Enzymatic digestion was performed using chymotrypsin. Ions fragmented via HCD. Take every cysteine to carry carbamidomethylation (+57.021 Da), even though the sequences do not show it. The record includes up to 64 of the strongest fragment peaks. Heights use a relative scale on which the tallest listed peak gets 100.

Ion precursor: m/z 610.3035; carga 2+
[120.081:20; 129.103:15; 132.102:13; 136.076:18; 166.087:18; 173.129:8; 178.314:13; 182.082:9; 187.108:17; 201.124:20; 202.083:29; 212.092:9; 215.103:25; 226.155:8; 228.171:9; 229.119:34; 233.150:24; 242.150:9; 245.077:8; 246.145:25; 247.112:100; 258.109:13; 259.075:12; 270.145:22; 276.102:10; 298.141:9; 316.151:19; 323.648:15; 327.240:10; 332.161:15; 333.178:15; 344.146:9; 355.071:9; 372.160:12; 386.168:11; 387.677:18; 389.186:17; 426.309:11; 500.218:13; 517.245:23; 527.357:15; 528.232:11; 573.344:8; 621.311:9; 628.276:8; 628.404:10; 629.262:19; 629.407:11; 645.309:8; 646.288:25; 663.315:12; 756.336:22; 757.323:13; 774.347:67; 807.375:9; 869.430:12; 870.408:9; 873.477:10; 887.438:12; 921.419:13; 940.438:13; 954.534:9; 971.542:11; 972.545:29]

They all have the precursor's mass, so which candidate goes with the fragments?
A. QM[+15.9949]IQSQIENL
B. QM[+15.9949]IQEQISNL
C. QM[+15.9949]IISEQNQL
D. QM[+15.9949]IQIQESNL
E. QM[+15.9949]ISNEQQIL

Option: B; peptide: QM[+15.9949]IQEQISNL. Series b and y, matched ions: 5 for A, 9 for B, 3 for C, 7 for D and 3 for E.

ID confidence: 99%
Annotation: 774.347 b6, 229.119 y2-NH3, 246.145 y2, 646.288 b5, 517.245 b4, 756.336 b6-H2O, 316.151 y3-NH3, 629.262 b5-NH3, 389.186 b3, 333.178 y3, 500.218 b4-NH3, 757.323 b6-NH3, 132.102 y1, 887.438 b7, 259.075 b2-NH3, 372.160 b3-NH3, 386.168 int(QEQ), 276.102 b2, 870.408 b7-NH3, 628.276 b5-H2O